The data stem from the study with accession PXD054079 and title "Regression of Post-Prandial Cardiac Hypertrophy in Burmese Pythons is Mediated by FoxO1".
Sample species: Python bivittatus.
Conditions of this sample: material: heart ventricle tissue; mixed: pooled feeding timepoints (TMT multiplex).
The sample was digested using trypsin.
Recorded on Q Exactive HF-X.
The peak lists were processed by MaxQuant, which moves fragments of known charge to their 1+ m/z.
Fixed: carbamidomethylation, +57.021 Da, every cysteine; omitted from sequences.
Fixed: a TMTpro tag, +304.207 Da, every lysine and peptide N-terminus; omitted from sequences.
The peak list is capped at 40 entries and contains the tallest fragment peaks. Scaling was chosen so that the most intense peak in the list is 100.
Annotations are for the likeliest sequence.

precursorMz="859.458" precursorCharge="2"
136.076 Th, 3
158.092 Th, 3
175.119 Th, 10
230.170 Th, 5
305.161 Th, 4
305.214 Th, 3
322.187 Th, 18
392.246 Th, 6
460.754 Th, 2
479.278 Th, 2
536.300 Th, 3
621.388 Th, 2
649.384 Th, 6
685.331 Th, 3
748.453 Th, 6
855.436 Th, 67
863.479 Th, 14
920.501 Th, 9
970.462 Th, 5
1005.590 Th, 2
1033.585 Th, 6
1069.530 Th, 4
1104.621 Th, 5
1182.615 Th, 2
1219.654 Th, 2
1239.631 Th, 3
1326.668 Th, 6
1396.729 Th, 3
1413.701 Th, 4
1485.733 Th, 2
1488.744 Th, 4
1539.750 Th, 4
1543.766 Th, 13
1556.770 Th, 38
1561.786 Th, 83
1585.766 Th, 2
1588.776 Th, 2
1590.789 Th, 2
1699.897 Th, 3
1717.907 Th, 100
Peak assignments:
y1 +R: 175.119
y2 +F: 322.187
y5 +AYE: 685.331
y7 +GI: 855.436
y8 +D: 970.462
y9 +V: 1069.530
y10 +L: 1182.615
y11 +G: 1239.631
y12 +S: 1326.668
b1 +S: 392.246
b2 +S: 479.278
b3 +G: 536.300
b4 +L: 649.384
b5 +V: 748.453
b6 +D: 863.479
b7 +G: 920.501
b8 +I: 1033.585
b9 +A: 1104.621
b11 +YE: 1396.729
y1-NH3: 158.092
y2-NH3: 305.161
a4: 621.388
a8: 1005.590
parent: 1717.907
imm(Y): 136.076
tag ion: 305.214
Proposed sequence: SSGLVDGIAYEFR
Confidence: high, 99%
Mods: only the fixed ones
Molecular formula: C71[13C]7H121N17[15N]2O24
Calculated monoisotopic mass: 1716.9007 Da
Matched intensity: 64%
Backbone bonds with an ion: 11 of 12
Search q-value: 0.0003
Source protein: Titin (TTN, A0A9F5I8Y1)
Location: 20614-20626
Organism: Python bivittatus
Order not shown by the fragments: Y10-E11